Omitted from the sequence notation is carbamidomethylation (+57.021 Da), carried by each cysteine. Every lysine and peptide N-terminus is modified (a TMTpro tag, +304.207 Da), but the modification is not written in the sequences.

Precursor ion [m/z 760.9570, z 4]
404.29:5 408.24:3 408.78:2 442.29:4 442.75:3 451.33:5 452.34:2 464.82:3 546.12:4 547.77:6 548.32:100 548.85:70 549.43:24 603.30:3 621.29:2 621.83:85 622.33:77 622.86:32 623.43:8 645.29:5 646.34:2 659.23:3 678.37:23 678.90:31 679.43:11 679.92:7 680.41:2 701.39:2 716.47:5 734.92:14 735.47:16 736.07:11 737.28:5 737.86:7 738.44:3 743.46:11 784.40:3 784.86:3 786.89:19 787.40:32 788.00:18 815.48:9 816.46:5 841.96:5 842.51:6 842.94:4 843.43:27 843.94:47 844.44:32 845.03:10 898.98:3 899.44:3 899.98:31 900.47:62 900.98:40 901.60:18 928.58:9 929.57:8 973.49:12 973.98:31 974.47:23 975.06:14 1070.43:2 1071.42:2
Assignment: VAQLVIDSDLDVLLFPDKK [confident, 99%]
Modifications: only the fixed ones
Monoisotopic mass: 3039.8042 Da
Precursor error: -1.7 ppm
Explained intensity: 40%
Bonds covered: 10 of 18
Protein match: Gasdermin-D (GSDMD, P57764)
Protein positions: 218-236
Organism: Homo sapiens
Observed mass: 3039.799 Da
Stretches of unproven order: A2-Q3, D7-V12, P16-K18
Peak identities:
mz,ion
404.29,b1+
451.33,y1+
548.32,y4++
603.30,b3+
621.83,y5++
678.37,y6++
716.47,b4+
734.92,y7++
787.40,b12++
815.48,b5+
816.46,b5+ 13C
843.94,b13++
900.47,b14++
928.58,b6+
973.98,b15++

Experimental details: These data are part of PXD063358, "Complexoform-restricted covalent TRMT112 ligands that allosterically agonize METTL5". Species of origin: Homo sapiens. Recorded for this sample: strain: Ramos; material: cells; extract: streptavidin enrichment of probe-labelled proteins (protein-directed ABPP); method: TMT multiplex, MS3, Orbitrap; multiplexed conditions: DMSO or competitors FWG-1A, FWG-1B, FWG-2A, FWG-2B (50 µM, 3 h) followed by alkyne probes FWG-3A, FWG-3B, FWG-4A, FWG-4B (10 µM, 1 h); fraction: 09. The digest was prepared with trypsin. MS2 fragmentation method: CID. Fragments were measured at unit resolution, so match them within 0.5 m/z.